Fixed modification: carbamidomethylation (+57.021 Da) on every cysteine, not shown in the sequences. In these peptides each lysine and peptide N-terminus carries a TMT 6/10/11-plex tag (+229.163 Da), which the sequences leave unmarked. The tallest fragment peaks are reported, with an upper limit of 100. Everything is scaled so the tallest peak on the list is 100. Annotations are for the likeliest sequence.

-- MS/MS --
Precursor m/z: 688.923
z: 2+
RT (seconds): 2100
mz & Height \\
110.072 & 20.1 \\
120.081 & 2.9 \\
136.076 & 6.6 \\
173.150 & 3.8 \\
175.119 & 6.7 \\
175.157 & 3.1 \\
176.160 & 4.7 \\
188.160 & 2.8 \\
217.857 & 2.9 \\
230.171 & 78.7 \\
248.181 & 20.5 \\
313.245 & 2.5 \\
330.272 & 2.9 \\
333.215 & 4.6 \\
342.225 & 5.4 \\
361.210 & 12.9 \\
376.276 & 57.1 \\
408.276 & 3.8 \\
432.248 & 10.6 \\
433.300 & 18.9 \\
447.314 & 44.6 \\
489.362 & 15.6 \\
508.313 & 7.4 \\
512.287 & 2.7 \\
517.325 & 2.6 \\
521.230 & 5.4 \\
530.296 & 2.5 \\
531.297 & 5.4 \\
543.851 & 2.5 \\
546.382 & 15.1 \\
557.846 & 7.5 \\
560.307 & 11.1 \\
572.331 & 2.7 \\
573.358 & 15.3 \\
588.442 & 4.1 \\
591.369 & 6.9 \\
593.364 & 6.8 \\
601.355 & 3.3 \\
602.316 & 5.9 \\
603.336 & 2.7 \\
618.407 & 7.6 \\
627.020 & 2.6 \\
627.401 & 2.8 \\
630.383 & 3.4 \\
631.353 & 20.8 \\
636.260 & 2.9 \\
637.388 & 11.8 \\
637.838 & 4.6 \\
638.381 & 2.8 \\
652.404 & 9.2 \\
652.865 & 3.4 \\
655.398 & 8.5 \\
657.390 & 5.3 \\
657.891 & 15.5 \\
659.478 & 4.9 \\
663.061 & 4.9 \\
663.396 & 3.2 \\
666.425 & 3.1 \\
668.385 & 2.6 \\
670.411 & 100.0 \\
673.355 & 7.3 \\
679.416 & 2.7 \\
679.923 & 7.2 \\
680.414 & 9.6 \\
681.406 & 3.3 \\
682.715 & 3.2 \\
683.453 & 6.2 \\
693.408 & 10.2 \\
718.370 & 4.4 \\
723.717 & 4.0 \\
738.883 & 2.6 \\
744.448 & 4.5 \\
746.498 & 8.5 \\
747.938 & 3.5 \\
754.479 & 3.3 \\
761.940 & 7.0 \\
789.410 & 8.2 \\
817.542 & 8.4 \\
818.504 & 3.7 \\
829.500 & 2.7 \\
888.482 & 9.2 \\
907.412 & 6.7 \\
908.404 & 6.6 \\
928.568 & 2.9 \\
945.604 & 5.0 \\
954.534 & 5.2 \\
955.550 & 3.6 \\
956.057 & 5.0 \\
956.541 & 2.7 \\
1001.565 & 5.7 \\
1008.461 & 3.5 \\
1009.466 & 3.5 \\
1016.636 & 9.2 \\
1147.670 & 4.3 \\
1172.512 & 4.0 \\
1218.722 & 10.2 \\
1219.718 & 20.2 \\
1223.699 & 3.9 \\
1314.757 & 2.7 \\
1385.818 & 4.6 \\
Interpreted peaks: y1 +K 376.276, y2 +L 489.362, y4 +AV 659.478, y5 +S 746.498, y6 +A 817.542, y7 +Q 945.604, y8 +A 1016.636, b1 +M 361.210, b2 +A 432.248, b3 +Q 560.307, b4 +A 631.353, b5 +S 718.370, b6 +A 789.410, b7 +V 888.482, b8 +L 1001.565, y7-NH3 928.568, a1 333.215, precursor-H2O 2+ 679.923, precursor-NH3 2+ 680.414, cleaved tag 230.171
Ranking:
  MAQASAVLK (very high)
Modified residues: only the fixed ones
Chemical formula: C55[13C]8H111N13[15N]2O16S
Bond coverage: 8 of 8
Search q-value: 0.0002
Stretches of unproven order: none

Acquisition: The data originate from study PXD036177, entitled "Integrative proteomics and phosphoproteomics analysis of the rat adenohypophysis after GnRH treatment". Sample origin: Rattus norvegicus. Recorded for this sample: material: adenohypophysis; multiplexed conditions: negative control and GnRH (gonadorelin) treated. The digesting enzyme was trypsin. Instrument and fragmentation method: Q Exactive HF, HCD.